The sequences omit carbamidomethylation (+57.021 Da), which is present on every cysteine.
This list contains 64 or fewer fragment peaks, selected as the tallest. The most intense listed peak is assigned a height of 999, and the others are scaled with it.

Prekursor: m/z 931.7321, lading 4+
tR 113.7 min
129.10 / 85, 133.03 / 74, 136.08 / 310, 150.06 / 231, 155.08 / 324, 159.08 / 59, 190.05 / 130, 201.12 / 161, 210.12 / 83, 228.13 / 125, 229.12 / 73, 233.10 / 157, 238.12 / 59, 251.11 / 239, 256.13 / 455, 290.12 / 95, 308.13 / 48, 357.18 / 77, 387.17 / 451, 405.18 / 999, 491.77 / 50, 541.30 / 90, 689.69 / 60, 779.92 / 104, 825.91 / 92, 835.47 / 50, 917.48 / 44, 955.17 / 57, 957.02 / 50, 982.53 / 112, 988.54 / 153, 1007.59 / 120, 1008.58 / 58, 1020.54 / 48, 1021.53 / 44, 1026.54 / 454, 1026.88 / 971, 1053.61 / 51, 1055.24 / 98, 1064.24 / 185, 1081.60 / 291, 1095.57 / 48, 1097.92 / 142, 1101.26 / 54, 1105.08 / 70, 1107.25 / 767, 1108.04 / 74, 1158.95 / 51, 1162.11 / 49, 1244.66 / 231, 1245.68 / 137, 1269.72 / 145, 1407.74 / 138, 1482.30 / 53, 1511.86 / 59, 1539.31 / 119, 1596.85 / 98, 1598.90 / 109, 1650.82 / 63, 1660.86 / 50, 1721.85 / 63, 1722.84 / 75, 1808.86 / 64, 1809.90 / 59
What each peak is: 150.06 (y1 +M); 251.11 (y2 +T); 308.13 (y3 +G); 405.18 (y4 +P); 229.12 (b2 +DL); 357.18 (b3 +Q); 982.53 (b8); 491.77 (b8 2+); 1081.60 (b9 +V); 541.30 (b9 2+); 1244.66 (b10 +Y); 1407.74 (b11 +Y); 1650.82 (b13 +NE); 825.91 (b13 2+); 1721.85 (b14 +A); 917.48 (b24 3+); 955.17 (b25 3+ +L); 1539.31 (b27 2+ +VD); 1026.54 (b27 3+); 1064.24 (b28 3+ +L); 1107.25 (b29 3+ +E); 233.10 (y2-H2O); 290.12 (y3-H2O); 387.17 (y4-H2O); 201.12 (a2); 1053.61 (a9); 155.08 (int(PG)); 159.08 (int(AS)); 228.13 (int(IN)); 238.12 (int(PGT-H2O)); 256.13 (int(PGT)); 136.08 (Imm-Y); 1026.88 (b27 3+ M+1); 1722.84 (b14 M+1)
What it could be:
- DLQLERINVYYNEASGGKYVPRAILVDLEPGTM, probability 0.99
Elemental formula: C166H263N43O52S
Calculated monoisotopic mass: 3722.8978 Da
Precursor error: +0.4 ppm
Explained intensity: 76%
Bonds covered: 16 of 32
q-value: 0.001

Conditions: Organism(s): Trichoplusia ni. Conditions of this sample: strain: High Five cells; material: purified recombinant human UBR4/KCMF1/CALM1 complex with copurified insect proteins; extract: HisTrap affinity and size-exclusion purification. Proteolysis was carried out with Asp-N. Acquisition: HCD on Orbitrap Exploris 480.